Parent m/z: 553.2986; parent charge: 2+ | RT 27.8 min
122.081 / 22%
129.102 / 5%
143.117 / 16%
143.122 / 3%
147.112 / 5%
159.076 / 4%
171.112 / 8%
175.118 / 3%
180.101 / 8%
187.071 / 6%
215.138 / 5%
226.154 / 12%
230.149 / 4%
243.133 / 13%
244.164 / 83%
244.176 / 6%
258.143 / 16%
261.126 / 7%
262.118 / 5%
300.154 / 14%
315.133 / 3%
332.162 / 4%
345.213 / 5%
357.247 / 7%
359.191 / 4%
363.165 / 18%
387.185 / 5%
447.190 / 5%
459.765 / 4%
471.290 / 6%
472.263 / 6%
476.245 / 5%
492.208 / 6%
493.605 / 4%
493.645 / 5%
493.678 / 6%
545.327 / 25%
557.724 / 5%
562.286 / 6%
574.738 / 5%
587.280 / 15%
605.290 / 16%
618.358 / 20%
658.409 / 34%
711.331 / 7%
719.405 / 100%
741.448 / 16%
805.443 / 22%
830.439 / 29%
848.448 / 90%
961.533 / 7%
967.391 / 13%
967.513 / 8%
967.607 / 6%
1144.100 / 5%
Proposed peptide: SGLETFNLPK
Reliability: 0.99
Mods: none
Monoisotopic mass: 1104.5815 Da
Precursor mass error: +1.0 ppm
Bonds covered: 8 of 9
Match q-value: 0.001
Protein: proline--tRNA ligase (SS50377_13863, V6LND7)
Taxon: Spironucleus salmonicida
Measured neutral mass: 1104.583 Da
Residues the ladder does not order: S1-G2
Explained peaks: 129.102 y1-H2O; 143.117 internal GL-CO; 147.112 y1; 171.112 internal GL; 215.138 internal LE-CO; 226.154 y2-H2O; 230.149 a3; 243.133 internal LE; 244.164 y2; 258.143 b3; 262.118 internal FN; 300.154 internal GLE; 357.247 y3; 359.191 a4; 363.165 internal TFN; 387.185 b4; 471.290 y4; 472.263 y8-H2O++; 476.245 internal TFNL; 492.208 internal ETFN; 618.358 y5; 719.405 y6; 830.439 y7-H2O; 848.448 y7; 961.533 y8

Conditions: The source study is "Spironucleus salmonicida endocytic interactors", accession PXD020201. The sample is from Spironucleus salmonicida. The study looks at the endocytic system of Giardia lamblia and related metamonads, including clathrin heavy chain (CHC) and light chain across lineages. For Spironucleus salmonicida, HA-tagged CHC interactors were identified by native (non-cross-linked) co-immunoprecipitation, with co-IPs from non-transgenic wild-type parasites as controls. Experimental condition: extract: native anti-HA co-immunoprecipitation eluate. Proteins were subjected to digestion with trypsin. MS used: Orbitrap Fusion Lumos.